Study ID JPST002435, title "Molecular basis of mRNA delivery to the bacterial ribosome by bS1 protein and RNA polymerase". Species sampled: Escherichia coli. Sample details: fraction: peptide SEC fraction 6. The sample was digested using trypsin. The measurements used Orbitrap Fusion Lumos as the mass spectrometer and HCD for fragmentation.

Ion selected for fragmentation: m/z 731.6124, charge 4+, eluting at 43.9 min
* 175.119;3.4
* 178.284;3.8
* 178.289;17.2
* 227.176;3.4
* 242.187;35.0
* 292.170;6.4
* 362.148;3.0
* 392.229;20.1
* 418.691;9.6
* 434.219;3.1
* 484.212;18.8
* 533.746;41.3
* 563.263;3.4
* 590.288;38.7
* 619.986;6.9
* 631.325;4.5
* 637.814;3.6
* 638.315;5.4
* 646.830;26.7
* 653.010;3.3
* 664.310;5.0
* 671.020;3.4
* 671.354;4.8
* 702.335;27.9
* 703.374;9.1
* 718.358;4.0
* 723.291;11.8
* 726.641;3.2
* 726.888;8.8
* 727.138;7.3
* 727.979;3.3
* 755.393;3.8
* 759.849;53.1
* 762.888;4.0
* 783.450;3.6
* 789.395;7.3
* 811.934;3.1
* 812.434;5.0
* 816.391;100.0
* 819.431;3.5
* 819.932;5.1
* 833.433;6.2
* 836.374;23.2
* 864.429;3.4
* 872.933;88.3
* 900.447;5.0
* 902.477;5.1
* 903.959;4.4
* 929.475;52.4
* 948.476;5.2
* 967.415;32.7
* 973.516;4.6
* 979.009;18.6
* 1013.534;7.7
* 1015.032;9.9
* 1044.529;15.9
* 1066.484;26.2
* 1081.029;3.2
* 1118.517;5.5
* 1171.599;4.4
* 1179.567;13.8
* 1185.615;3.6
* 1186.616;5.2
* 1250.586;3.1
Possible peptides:
1. NHPDC(cam)VLMVLLIDERPEEVTEMQR (99%)
Modified residues: carbamidomethylation on C5; Elemental formula: C123H203N35O41S3; Theoretical neutral mass: 2922.4038 Da; Error: +5.7 ppm; Cleavages seen: 15 of 23; Protein: Transcription termination factor Rho (rho, P0AG32); Protein's organism: Escherichia coli; Neutral mass: 2922.420 Da; Order not shown by the fragments: N1-V6, P16-E18, M22-Q23
Marked peaks: y1 at 175.119, y3 at 434.219, y4 at 563.263, y5 at 664.310, y9 at 1118.517, y10^2+ at 637.814, y11^2+ at 702.335, y12^2+ at 759.849, y13^2+ at 816.391, y14^2+ at 872.933, y15^2+ at 929.475, y15^3+ at 619.986, y16^2+ at 979.009, y16^3+ at 653.010, y17^2+ at 1044.529, b6 at 723.291, b6^2+ at 362.148, b7 at 836.374, b7^2+ at 418.691, b8 at 967.415, b8^2+ at 484.212, b9 at 1066.484, b9^2+ at 533.746, b10 at 1179.567, b10^2+ at 590.288, b11^2+ at 646.830, b12^2+ at 703.374, b18^2+ at 1081.029, b11-NH3^2+ at 638.315, int. LL at 227.176